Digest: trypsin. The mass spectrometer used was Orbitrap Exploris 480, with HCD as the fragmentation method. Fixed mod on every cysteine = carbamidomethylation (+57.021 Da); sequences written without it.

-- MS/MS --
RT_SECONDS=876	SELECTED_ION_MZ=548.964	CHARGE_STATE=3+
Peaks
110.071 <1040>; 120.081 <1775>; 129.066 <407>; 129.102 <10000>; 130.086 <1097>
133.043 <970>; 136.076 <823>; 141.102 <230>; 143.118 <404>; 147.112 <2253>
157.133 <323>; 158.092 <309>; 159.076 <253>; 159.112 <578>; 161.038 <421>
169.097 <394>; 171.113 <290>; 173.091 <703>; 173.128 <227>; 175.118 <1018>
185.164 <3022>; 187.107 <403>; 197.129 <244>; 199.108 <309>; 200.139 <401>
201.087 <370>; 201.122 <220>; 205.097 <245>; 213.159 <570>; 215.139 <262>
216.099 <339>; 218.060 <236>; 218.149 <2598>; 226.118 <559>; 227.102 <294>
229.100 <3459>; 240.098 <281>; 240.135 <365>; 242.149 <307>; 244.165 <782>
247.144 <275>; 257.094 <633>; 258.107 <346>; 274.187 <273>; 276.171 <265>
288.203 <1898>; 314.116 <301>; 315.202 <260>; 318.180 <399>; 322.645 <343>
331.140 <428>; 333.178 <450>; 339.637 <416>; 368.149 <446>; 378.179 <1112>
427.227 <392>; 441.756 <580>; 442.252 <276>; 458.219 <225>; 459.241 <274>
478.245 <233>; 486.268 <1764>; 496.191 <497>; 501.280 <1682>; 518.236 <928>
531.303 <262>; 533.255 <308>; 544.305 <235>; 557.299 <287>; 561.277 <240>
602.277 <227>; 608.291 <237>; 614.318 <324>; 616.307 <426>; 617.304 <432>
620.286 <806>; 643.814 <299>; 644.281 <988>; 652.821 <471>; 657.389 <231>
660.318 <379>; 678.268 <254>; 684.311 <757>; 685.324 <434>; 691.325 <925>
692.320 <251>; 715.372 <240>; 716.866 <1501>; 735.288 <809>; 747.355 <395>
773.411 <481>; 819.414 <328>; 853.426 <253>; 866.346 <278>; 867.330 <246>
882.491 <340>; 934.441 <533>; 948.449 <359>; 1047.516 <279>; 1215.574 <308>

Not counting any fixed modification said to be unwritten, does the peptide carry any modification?
No, nothing to report.

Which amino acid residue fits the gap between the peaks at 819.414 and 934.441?
gap=115.027; residue=aspartate (D); residue mass=115.027

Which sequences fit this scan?
VIKEQLDKASAEDAK (99%)

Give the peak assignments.
y1-H2O 129.10, y1-NH3 130.09, y1 147.11, a2 185.16, y2-H2O 200.14, y2-NH3 201.12, b2 213.16, y2 218.15, y3 333.18, y13³⁺ 478.25, y5 533.26, y6-H2O 602.28, y6 620.29, y12-H2O²⁺ 643.81, y12²⁺ 652.82, y7 691.33, y13²⁺ 716.87, y14²⁺ 773.41, y8 819.41, y9 934.44, y10 1047.52